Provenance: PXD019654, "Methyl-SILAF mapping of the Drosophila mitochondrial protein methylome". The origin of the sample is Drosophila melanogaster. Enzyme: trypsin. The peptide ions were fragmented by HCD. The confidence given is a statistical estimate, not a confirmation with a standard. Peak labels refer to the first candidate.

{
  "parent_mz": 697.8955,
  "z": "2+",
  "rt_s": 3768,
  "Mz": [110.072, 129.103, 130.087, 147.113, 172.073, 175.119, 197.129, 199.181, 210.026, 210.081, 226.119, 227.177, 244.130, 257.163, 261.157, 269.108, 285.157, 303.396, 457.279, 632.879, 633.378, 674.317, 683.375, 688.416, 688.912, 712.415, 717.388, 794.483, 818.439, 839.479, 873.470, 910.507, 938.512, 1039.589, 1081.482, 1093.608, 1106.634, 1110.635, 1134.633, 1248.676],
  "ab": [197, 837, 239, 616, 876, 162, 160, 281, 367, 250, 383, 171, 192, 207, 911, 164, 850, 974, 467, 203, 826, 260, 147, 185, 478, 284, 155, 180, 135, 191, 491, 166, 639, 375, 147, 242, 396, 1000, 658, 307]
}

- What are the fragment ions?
  147.113: y1 +K
261.157: y2 +N
457.279: y4 +PV
683.375: y6 +PE
839.479: y7 +R
1039.589: y9 +TV
1110.635: y10 +A
172.073: b2 +NG
285.157: b3 +L
712.415: b7
938.512: b9 +PE
1134.633: b11 +PV
1248.676: b12 +N
129.103: y1-H2O
130.087: y1-NH3
244.130: y2-NH3
1093.608: y10-NH3
257.163: a3
1106.634: a11
197.129: int(PV)

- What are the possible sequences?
  * NGLATVRPEPVNK, probability 99%

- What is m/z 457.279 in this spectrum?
  The ion at m/z 457.279 is y4, corresponding to the last 4 residues (PVNK), charge 1+.

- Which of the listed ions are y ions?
  y1, y2, y4, y6, y7, y9 and y10.

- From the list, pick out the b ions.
  b2, b3, b7, b9, b11 and b12.

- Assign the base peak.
  m/z 1110.635 corresponds to y10, i.e. the last 10 residues (ATVRPEPVNK), charge 1+.